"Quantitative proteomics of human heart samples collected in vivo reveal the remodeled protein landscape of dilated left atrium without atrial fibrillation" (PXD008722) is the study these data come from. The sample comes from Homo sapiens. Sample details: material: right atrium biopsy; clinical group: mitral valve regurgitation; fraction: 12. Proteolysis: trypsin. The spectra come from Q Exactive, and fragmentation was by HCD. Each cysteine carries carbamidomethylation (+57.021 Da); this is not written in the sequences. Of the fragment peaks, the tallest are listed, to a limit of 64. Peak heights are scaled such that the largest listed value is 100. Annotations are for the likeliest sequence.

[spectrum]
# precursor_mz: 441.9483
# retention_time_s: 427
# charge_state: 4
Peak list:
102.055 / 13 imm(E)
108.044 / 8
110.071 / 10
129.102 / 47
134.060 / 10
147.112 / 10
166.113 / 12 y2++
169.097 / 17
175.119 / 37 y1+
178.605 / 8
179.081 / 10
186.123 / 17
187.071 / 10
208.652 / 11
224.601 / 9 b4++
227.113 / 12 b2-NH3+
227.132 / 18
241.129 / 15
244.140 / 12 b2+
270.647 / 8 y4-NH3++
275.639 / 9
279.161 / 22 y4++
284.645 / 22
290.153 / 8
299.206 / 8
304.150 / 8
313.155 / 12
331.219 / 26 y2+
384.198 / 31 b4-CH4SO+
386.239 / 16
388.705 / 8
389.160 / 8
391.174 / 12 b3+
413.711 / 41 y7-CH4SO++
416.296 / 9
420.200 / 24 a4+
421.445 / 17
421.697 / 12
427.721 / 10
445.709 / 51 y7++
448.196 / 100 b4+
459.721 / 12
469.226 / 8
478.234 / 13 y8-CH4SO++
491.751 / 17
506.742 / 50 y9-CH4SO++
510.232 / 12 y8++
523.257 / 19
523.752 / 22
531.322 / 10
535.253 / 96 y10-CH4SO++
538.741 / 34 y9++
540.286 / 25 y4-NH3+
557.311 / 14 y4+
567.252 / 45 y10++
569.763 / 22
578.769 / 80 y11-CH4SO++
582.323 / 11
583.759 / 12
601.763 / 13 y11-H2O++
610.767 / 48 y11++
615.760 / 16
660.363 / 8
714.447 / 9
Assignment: SRM(+15.99)GPSGGEGM(+15.99)EPERR 0.99
Modified residues: oxidation on M3 and oxidation on M11
Calculated monoisotopic mass: 1763.7679 Da
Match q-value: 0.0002
Protein's organism: Homo sapiens
Precursor neutral mass: 1763.764 Da